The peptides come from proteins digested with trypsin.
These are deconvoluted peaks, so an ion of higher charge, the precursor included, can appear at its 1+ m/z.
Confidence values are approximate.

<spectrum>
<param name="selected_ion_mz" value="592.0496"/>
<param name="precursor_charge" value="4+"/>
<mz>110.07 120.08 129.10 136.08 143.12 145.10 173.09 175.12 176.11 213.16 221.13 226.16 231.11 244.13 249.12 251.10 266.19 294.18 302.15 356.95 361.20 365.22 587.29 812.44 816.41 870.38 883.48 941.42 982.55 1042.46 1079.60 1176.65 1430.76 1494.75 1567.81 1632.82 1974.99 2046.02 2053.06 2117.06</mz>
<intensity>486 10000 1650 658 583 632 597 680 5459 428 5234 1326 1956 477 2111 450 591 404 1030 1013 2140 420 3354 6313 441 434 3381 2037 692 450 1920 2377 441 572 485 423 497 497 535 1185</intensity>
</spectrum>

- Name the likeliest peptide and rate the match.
  FTAATLEHGM(ox)NPPVAPKPEWR
Probability correct: 99%

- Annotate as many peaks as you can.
  - H immonium, 110.07
- F immonium, 120.08
- internal TA-CO, 145.10
- internal TA, 173.09
- y1, 175.12
- a2, 221.13
- internal PK, 226.16
- b2-H2O, 231.11
- internal TAA, 244.13
- b2, 249.12
- internal PPV, 294.18
- b3-H2O, 302.15
- y2, 361.20
- internal PPVA, 365.22
- y4, 587.29
- y6, 812.44
- y14(2+), 816.41
- y7, 883.48
- y8, 982.55
- y9, 1079.60
- y10, 1176.65
- y13-CH4SO, 1430.76
- y13, 1494.75
- y14-CH4SO, 1567.81
- y17, 1974.99
- y18, 2046.02
- y19-CH4SO, 2053.06
- y19, 2117.06

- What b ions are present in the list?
  b2.

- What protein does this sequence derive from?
  Phosphoenolpyruvate carboxylase (LOC104242254, A0A1U7Y8K8, Nicotiana sylvestris), residues 687 to 707; it is shared, with other genes numbering 1.

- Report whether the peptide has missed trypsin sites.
  It has none.

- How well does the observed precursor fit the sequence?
  The theoretical value, m/z 592.0494, yields a relative error of +0.3 ppm.